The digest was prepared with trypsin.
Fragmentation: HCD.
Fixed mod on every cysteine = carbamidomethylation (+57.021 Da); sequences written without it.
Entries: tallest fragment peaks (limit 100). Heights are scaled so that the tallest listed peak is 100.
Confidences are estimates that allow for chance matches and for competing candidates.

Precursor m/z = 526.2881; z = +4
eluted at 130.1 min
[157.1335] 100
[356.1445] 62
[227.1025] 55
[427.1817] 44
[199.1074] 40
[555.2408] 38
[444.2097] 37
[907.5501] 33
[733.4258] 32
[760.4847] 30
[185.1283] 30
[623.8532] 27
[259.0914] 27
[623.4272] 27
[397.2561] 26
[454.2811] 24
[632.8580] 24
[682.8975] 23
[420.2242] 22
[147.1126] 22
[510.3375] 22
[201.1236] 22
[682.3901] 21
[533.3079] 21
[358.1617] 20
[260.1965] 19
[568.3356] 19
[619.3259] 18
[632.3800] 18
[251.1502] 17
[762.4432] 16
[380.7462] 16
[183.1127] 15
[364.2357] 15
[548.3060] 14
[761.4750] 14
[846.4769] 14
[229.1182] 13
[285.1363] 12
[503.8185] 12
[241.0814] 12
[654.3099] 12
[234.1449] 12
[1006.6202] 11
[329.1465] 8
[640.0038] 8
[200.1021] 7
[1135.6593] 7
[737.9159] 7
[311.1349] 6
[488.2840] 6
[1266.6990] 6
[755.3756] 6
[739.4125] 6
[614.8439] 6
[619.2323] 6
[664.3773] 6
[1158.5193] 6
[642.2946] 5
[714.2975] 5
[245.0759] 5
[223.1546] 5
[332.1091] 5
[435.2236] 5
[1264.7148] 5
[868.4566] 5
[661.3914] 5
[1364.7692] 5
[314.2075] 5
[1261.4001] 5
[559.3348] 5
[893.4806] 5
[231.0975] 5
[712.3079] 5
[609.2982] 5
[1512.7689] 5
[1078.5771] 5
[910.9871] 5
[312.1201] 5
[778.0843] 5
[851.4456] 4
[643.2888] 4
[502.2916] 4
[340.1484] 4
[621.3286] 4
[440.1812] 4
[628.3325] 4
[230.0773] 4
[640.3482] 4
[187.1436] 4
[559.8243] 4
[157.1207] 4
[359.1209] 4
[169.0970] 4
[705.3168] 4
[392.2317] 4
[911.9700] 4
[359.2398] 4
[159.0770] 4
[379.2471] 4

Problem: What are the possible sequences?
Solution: ALPEEAQVEEVFHILHLK, probability 0.99

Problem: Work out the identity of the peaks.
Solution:
m/z 147.1126: y1
m/z 260.1965: y2
m/z 397.2561: y3
m/z 510.3375: y4
m/z 623.4272: y5
m/z 760.4847: y6
m/z 380.7462: y6^2
m/z 907.5501: y7
m/z 454.2811: y7^2
m/z 1006.6202: y8
m/z 503.8185: y8^2
m/z 1135.6593: y9
m/z 568.3356: y9^2
m/z 1264.7148: y10
m/z 632.8580: y10^2
m/z 682.3901: y11^2
m/z 910.9871: y15^2
m/z 640.0038: y16^3
m/z 185.1283: b2
m/z 379.2471: y3-18
m/z 559.3348: y9-18^2
m/z 559.8243: y9-17^2
m/z 623.8532: y10-18^2
m/z 737.9159: y12-17^2
m/z 157.1335: a2
m/z 311.1349: int EAQ-18
m/z 329.1465: int EAQ
m/z 340.1484: int VEE-18
m/z 356.1445: int PEE
m/z 358.1617: int VEE
m/z 364.2357: int HIL
m/z 427.1817: int PEEA
m/z 555.2408: int PEEAQ
m/z 654.3099: int PEEAQV
m/z 682.8975: y11^2+i

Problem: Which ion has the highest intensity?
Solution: What appears at m/z 157.1335 is a2, namely the first 2 residues (AL), charge 1+, minus CO.

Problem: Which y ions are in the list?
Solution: y1, y2, y3, y4, y5, y6, y7, y8, y9, y10, y11, y15 and y16.

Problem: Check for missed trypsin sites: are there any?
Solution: Missed sites: 0.